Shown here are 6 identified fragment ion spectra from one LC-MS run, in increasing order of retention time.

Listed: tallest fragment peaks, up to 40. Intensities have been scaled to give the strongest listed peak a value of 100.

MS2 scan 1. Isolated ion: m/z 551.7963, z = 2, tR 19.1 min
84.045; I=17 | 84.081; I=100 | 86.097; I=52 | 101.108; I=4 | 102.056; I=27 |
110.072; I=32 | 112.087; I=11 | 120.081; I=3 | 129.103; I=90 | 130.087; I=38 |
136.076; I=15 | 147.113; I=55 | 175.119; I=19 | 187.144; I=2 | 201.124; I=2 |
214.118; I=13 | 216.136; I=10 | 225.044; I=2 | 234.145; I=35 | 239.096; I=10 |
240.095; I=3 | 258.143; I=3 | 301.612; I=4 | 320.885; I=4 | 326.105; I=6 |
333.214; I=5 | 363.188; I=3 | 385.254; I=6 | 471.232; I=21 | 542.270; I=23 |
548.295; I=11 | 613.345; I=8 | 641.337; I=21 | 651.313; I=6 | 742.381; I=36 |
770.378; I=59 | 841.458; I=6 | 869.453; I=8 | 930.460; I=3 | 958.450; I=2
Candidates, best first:
1. RAAGDAVEVSK - very strong
Monoisotopic mass: 1101.5778 Da
Precursor error: +0.2 ppm
Share of listed intensity explained: 74%
Protein's organism: Arabidopsis thaliana
Order taken from the database: R1-D5
Fragment ions:
| m/z | ion |
|---|---|
| 147.113 | y_1+ |
| 234.145 | y_2+ |
| 333.214 | y_3+ |
| 471.232 | b_5+ |
| 542.270 | b_6+ |
| 641.337 | b_7+ |
| 770.378 | b_8+ |
| 869.453 | b_9+ |
| 129.103 | y_1-H2O+ |
| 130.087 | y_1-NH3+ |
| 216.136 | y_2-H2O+ |
| 613.345 | a_7+ |
| 742.381 | a_8+ |
| 841.458 | a_9+ |
| 84.045 | imm E-H2O |
| 84.081 | imm K-NH3 |
| 101.108 | imm K |
| 102.056 | imm E |
| 112.087 | imm R-NH3 |

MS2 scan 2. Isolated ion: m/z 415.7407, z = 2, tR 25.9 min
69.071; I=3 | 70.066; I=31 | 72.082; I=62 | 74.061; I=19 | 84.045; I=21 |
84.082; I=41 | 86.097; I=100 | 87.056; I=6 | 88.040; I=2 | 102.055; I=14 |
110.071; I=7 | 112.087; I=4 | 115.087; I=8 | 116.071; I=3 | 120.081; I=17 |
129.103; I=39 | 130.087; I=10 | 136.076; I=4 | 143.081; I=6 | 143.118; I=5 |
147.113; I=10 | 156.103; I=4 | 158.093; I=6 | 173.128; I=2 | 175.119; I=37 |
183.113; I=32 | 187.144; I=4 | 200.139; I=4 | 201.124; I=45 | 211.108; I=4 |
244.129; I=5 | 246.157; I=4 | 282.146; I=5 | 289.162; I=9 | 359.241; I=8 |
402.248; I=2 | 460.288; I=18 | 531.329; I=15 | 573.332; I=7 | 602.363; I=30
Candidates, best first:
1. EVAATLAR - very strong
Monoisotopic mass: 829.4658 Da
Precursor error: +1.3 ppm
Share of listed intensity explained: 63%
Order taken from the database: E1-V2
Fragment ions:
| m/z | ion |
|---|---|
| 175.119 | y_1+ |
| 246.157 | y_2+ |
| 359.241 | y_3+ |
| 460.288 | y_4+ |
| 531.329 | y_5+ |
| 602.363 | y_6+ |
| 158.093 | y_1-NH3+ |
| 211.108 | b_2-H2O+ |
| 282.146 | b_3-H2O+ |
| 102.055 | a_1+ |
| 201.124 | a_2+ |
| 115.087 | int(AA-CO) |
| 143.081 | int(AA) |
| 244.129 | int(AAT) |
| 72.082 | imm V |
| 74.061 | imm T |
| 84.045 | imm E-H2O |
| 86.097 | imm L/I |
| 112.087 | imm R-NH3 |

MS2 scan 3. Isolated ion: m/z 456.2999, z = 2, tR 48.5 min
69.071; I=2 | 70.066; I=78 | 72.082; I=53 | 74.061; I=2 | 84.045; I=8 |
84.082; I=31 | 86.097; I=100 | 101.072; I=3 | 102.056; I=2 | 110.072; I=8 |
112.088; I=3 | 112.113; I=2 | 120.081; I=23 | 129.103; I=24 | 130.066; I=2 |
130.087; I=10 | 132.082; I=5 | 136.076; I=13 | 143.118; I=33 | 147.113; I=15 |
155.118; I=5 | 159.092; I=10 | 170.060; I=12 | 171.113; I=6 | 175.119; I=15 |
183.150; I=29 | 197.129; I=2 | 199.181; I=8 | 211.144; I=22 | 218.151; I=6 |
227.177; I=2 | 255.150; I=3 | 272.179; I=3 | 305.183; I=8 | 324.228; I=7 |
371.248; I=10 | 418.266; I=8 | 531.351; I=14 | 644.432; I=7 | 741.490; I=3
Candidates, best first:
1. AVPLILSAK - very strong
Monoisotopic mass: 910.5852 Da
Precursor error: +0.1 ppm
Share of listed intensity explained: 80%
Order taken from the database: A1-V2
Fragment ions:
| m/z | ion |
|---|---|
| 147.113 | y_1+ |
| 218.151 | y_2+ |
| 305.183 | y_3+ |
| 418.266 | y_4+ |
| 531.351 | y_5+ |
| 644.432 | y_6+ |
| 741.490 | y_7+ |
| 371.248 | y_7++ |
| 171.113 | b_2+ |
| 129.103 | y_1-H2O+ |
| 130.087 | y_1-NH3+ |
| 143.118 | a_2+ |
| 183.150 | int(PL-CO) |
| 197.129 | int(VP) |
| 199.181 | int(LI-CO) |
| 211.144 | int(PL) |
| 227.177 | int(LI) |
| 324.228 | int(PLI) |
| 70.066 | imm P |
| 72.082 | imm V |
| 84.082 | imm K-NH3 |
| 86.097 | imm L/I |

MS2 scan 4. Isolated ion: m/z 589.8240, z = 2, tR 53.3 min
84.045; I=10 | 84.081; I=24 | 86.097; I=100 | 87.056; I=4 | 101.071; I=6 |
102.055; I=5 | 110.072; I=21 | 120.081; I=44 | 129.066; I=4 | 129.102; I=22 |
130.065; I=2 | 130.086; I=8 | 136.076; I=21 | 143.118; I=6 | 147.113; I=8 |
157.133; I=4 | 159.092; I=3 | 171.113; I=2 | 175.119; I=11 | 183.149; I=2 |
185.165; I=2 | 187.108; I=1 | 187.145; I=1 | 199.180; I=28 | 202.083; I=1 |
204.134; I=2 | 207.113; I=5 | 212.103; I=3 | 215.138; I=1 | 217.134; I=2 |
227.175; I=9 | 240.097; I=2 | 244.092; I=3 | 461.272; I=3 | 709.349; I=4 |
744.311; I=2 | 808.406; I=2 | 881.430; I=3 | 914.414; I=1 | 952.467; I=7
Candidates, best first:
1. LLAGDFTSNLK - strong
Monoisotopic mass: 1177.6343 Da
Precursor error: -0.7 ppm
Share of listed intensity explained: 70%
Order taken from the database: G4-T7, S8-L10
Fragment ions:
| m/z | ion |
|---|---|
| 147.113 | y_1+ |
| 461.272 | y_4+ |
| 881.430 | y_8+ |
| 952.467 | y_9+ |
| 227.175 | b_2+ |
| 129.102 | y_1-H2O+ |
| 130.086 | y_1-NH3+ |
| 199.180 | a_2+ |
| 101.071 | int(AG-CO) |
| 129.066 | int(AG) |
| 202.083 | int(SN) |
| 244.092 | int(AGD) |
| 84.081 | imm K-NH3 |
| 86.097 | imm L/I |
| 87.056 | imm N |
| 120.081 | imm F |

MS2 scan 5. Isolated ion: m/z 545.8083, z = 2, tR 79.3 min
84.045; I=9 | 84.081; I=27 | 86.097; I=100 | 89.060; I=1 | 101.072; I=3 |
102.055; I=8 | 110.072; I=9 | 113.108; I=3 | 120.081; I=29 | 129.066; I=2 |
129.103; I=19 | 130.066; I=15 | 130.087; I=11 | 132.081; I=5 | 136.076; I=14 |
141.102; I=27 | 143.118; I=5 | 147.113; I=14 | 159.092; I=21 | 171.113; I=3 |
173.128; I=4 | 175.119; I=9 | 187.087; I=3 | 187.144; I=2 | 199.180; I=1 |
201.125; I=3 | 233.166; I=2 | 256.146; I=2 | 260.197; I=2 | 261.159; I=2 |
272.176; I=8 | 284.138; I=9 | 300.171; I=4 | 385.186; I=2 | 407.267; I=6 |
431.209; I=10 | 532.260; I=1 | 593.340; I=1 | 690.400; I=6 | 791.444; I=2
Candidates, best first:
1. IWTPWFIK - very strong
Monoisotopic mass: 1089.6011 Da
Precursor error: +0.8 ppm
Share of listed intensity explained: 69%
Order taken from the database: I1-W2
Fragment ions:
| m/z | ion |
|---|---|
| 147.113 | y_1+ |
| 260.197 | y_2+ |
| 407.267 | y_3+ |
| 593.340 | y_4+ |
| 690.400 | y_5+ |
| 791.444 | y_6+ |
| 300.171 | b_2+ |
| 129.103 | y_1-H2O+ |
| 130.087 | y_1-NH3+ |
| 272.176 | a_2+ |
| 233.166 | int(FI-CO) |
| 256.146 | int(PW-CO) |
| 261.159 | int(FI) |
| 284.138 | int(PW) |
| 385.186 | int(WTP) |
| 431.209 | int(PWF) |
| 532.260 | int(TPWF) |
| 84.081 | imm K-NH3 |
| 86.097 | imm L/I |
| 120.081 | imm F |
| 159.092 | imm W |

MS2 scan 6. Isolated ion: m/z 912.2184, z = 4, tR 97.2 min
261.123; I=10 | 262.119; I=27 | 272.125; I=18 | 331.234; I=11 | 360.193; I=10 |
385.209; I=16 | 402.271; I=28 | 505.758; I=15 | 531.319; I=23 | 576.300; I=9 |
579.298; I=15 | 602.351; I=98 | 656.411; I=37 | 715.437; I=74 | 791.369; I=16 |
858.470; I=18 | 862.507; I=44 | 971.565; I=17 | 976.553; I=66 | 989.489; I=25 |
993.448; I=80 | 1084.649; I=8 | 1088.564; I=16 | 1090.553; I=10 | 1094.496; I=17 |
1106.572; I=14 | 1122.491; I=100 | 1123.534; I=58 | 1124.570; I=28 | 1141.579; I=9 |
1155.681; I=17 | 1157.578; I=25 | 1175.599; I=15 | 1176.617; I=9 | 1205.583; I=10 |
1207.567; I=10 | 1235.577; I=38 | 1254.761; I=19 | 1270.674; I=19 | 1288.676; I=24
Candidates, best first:
1. VVKQEFEEVSIPPHLMTGGSDELFNFIAEALAK - strong
Monoisotopic mass: 3644.8436 Da
Precursor error: +0.2 ppm
Share of listed intensity explained: 51%
Protein's organism: Arabidopsis thaliana
Order taken from the database: V1-E8, P12-E22, L23-F24, L31-K33
Fragment ions:
| m/z | ion |
|---|---|
| 331.234 | y_3+ |
| 402.271 | y_4+ |
| 531.319 | y_5+ |
| 602.351 | y_6+ |
| 715.437 | y_7+ |
| 862.507 | y_8+ |
| 976.553 | y_9+ |
| 989.489 | b_8+ |
| 1088.564 | b_9+ |
| 1175.599 | b_10+ |
| 1288.676 | b_11+ |
| 1205.583 | b_22++ |
| 1157.578 | b_10-H2O+ |
| 579.298 | b_10-H2O++ |
| 1270.674 | b_11-H2O+ |
| 262.119 | int(FN) |
| 272.125 | int(AEA) |
| 385.209 | int(IAEA) |
| 576.300 | int(PPHLM) |

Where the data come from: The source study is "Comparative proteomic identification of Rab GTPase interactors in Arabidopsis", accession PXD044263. The sample was taken from Arabidopsis thaliana. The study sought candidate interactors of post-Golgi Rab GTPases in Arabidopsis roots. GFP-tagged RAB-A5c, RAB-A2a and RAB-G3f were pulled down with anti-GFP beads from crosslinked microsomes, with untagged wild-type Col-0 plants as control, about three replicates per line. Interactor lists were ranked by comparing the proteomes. Recorded for this sample: strain: Col-0; material: roots; treatment: naphthyl acetic acid; dose: 5 µM; time: 3 days after treatment (17 days growth); medium: 0.3x Murashige and Skoog, 1% sucrose, liquid; extract: anti-GFP co-immunoprecipitation of crosslinked microsomes. Proteolysis was carried out with trypsin. The instrument used was Q Exactive.